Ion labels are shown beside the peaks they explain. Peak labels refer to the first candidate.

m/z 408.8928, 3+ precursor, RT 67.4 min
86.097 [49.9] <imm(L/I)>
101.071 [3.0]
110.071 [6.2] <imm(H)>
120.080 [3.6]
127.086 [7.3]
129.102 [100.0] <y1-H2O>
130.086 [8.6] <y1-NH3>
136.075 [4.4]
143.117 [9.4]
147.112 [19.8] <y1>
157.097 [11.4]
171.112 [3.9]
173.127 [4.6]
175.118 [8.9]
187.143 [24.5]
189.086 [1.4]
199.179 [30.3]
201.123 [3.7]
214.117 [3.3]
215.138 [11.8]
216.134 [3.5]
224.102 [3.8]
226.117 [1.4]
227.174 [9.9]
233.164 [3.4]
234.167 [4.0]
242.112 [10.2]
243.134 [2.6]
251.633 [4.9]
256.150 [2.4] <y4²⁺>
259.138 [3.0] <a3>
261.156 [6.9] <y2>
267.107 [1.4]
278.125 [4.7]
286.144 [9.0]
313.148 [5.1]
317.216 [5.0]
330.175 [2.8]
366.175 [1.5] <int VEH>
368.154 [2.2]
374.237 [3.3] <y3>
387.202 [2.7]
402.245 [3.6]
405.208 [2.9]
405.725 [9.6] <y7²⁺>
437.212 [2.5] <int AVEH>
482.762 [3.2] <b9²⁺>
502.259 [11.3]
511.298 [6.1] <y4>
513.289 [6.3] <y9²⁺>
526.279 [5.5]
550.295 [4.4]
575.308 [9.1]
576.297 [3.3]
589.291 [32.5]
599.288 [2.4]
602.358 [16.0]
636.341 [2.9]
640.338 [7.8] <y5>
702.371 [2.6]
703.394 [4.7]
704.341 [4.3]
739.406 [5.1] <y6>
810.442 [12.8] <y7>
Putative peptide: [Carbamyl]-GVSKAVEHINK
Est. probability: 99%
Other possibilities: -
Elemental formula: C52H89N17O17 | Calculated mass: 1223.6622 Da | Protein: Alpha-enolase (ENO1, P06733) | Protein's organism: Homo sapiens | Observed mass: 1223.657 Da | Order not shown by the fragments: G1-V2, S3-K4

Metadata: Source organism: Homo sapiens. Ions fragmented via HCD.